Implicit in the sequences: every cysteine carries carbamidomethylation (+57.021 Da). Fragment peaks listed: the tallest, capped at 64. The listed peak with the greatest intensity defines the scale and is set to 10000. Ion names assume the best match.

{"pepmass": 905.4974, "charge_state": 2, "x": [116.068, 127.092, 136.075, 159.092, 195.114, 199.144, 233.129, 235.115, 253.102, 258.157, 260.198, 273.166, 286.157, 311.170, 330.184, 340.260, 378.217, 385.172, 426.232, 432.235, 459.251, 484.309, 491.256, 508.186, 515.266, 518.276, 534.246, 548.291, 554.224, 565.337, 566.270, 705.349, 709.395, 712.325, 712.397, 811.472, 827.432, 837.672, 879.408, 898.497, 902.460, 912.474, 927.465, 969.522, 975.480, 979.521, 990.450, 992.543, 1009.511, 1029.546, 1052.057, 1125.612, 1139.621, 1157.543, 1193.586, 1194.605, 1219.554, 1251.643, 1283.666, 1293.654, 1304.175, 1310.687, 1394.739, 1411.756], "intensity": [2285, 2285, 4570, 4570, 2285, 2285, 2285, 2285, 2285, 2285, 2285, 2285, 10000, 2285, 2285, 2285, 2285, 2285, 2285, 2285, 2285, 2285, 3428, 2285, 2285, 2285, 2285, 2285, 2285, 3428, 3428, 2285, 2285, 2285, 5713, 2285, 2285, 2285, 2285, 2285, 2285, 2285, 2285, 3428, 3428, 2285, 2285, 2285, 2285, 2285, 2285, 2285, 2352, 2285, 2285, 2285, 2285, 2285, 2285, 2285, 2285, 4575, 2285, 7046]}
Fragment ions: y5 at 565.337, y6 +F at 712.397, y7 +V at 811.472, y8 +S at 898.497, y9 +A at 969.522, y13 at 1310.687, y14 +T at 1411.756, b2 +VW at 286.157, y14-NH3 at 1394.739, a2 at 258.157, immonium W at 159.092
Leading candidate: VWITNGGLASVFTVFAK
Probability correct: 0.99
Modified residues: none
Monoisotopic mass: 1808.9825 Da
Precursor mass error: -1.2 ppm
Intensity explained: 27%
Bond coverage: 8 of 16
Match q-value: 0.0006
Order not shown by the fragments: V1-W2, N5-L8, T13-K17

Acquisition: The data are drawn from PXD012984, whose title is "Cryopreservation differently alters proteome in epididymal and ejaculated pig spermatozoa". Species of origin: Sus scrofa domesticus. Experimental condition: material: spermatozoa. Enzymatic digestion was performed using trypsin. Mass spectrometer: TripleTOF 5600.